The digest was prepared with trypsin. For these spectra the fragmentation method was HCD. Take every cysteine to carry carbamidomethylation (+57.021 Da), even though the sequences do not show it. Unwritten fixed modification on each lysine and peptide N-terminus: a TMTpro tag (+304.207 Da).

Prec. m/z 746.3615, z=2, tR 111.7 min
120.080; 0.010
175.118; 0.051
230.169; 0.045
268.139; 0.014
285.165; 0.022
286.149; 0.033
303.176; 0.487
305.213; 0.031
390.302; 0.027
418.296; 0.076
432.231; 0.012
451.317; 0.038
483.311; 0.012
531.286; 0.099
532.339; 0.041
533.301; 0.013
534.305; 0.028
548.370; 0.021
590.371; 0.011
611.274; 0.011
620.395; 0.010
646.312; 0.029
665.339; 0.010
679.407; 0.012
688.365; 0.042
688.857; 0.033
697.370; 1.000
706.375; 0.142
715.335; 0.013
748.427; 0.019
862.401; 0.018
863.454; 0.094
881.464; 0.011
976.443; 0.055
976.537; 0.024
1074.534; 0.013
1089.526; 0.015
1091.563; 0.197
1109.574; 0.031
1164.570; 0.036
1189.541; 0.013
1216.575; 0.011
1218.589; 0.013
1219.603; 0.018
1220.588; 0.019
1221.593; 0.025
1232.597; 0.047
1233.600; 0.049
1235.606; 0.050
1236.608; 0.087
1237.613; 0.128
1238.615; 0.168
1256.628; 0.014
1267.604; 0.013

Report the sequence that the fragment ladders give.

Charge 2+ and m/z 746.3615 put the neutral mass of the precursor at 1490.708 Da.

Reading from the C-terminal end, the y series starts at water plus a proton (19.018):
y1 175.118: +156.100 = R
y2 303.176: +128.058 = Q
y4 531.286: +228.110 = a mass that would fit D + L/I, or E + V, or M + P
y5 646.312: +115.026 = D
From the last y ion to the whole peptide (MH+): 845.40 = an unread stretch

The b ions, taken from the N-terminus, build up from a proton (1.007):
b1 418.296: +417.289 = L/I with the terminal +304.21
b2 532.339: +114.043 = N
b3 679.407: +147.068 = F
b(n) 1189.541: +510.134 = an unread stretch
MH+ less water exceeds the last b ion by 284.16, corresponding to a mass that would fit Q + R

Joining the ladders at b 679.407 and y 646.312: 167.00 = S(+79.97)

Combined: LNFS[Phospho]D[228.110 Da]QR. These steps give only the mass of each gap. Mass does not tell L from I, so L stands for either.

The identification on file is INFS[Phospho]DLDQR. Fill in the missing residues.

LD accounts for the 228.110 gap (calc. 228.111).
Peptide mass: 1490.709 Da (calculated).

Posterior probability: 0.99
Peak identities: 697.370 [precursor-H3PO4++]; 303.176 [y2]; 1091.563 [b7-H3PO4]; 531.286 [y4]; 863.454 [b5-H3PO4]; 418.296 [b1]; 976.443 [y8-H3PO4]; 175.118 [y1]; 532.339 [b2]; 286.149 [y2-NH3]; 305.213 [intact tag]; 646.312 [y5]; 390.302 [a1]; 976.537 [b6-H3PO4]; 285.165 [y2-H2O]; 748.427 [b4-H3PO4]; 862.401 [y7-H3PO4]; 1189.541 [b7]; 715.335 [y6-H3PO4]; 679.407 [b3]; 120.080 [immonium F]